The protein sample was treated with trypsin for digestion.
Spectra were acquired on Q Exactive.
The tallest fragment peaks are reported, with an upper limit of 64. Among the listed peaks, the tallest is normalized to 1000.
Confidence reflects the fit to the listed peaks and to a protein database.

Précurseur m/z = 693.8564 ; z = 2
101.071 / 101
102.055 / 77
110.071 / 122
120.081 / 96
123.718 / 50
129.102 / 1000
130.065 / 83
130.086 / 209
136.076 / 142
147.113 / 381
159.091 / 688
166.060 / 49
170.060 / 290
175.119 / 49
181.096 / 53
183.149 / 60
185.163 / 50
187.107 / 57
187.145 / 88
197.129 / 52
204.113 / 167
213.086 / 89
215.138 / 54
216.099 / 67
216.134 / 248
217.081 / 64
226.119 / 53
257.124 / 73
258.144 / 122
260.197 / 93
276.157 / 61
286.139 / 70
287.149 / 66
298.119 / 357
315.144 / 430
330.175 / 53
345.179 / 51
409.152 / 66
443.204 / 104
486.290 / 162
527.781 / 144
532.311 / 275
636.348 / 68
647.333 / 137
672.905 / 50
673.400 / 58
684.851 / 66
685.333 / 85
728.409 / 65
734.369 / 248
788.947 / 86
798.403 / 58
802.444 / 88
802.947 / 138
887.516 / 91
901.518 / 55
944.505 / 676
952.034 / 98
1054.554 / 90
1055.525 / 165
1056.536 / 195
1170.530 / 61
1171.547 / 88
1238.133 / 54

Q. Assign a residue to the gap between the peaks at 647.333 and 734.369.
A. Measured gap 87.036 versus residue mass 87.032: a match to serine (S).

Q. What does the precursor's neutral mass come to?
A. Taking the proton mass 1.00728 off the m/z and then multiplying by 2 gives 1385.698 Da.

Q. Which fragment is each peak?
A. y1 (147.113), y2 (260.197), y6 (532.311), y7 (647.333), y8 (734.369), y10 (944.505), b2 (315.144), b3 (443.204), y1-H2O (129.102), y1-NH3 (130.086), y6-NH3^2+ (258.144), y11-H2O (1054.554), y11-NH3 (1055.525), y11-H2O^2+ (527.781), b2-NH3 (298.119), a2 (287.149), precursor-H2O^2+ (684.851), precursor-NH3^2+ (685.333), internal GSA (216.099), internal QP (226.119), internal QQ (257.124), immonium Q (101.071), immonium W (159.091), y11-NH3 isotope (1056.536)

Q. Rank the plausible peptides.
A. WQQPISN[Deamidated]GGSAIK
How sure: 0.99
Competing matches: n/a

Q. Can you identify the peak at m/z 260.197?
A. Peak m/z 260.197 -> y2: the last 2 residues (IK), charge 1+.

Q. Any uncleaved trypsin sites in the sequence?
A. No missed sites.

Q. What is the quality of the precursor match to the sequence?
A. The calculated m/z is 693.8542, so the error is +3.1 ppm.